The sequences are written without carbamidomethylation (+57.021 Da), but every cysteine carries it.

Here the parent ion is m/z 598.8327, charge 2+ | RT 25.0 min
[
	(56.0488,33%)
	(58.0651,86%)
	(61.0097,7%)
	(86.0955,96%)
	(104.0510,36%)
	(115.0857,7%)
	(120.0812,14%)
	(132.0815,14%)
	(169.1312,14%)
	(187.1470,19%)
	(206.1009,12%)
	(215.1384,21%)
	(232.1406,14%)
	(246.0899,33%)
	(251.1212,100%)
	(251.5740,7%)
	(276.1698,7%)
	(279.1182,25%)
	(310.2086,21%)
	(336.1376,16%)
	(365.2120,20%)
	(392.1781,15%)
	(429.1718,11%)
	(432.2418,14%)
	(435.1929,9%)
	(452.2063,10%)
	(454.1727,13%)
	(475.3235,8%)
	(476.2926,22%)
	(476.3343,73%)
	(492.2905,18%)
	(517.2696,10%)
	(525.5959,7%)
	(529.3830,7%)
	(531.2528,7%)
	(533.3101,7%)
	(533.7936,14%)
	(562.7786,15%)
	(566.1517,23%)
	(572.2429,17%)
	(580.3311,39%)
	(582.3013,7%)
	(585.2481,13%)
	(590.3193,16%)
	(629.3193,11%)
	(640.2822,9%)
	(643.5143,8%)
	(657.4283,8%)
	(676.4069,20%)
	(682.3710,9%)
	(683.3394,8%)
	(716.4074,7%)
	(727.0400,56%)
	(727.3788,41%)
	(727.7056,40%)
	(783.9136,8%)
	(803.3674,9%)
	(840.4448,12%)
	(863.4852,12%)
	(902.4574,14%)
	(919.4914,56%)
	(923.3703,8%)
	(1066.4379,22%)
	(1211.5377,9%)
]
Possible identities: {"MNFFQLLRK": "95%"}
Formula: C56H89N15O12S | Mass error: -2.3 ppm | Share of listed intensity explained: 19% | Backbone bonds with an ion: 4 of 8 | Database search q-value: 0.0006 | Order taken from the database: L6-K9
Peak annotations: 86.10 [immonium L/I], 104.05 [immonium M], 120.08 [immonium F], 246.09 [b2], 476.29 [y7 2+], 517.27 [b8-NH3 2+], 529.38 [y4], 533.31 [y8 2+], 590.32 [precursor-NH3 2+], 657.43 [y5]

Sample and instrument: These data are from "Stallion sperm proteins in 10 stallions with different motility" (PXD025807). Source species: Equus caballus. Sample conditions: material: spermatozoa; method: reversed-phase UHPLC, positive ESI, Q-TOF, auto MS/MS, label-free. Digested with trypsin. Peptide fragmentation: CID.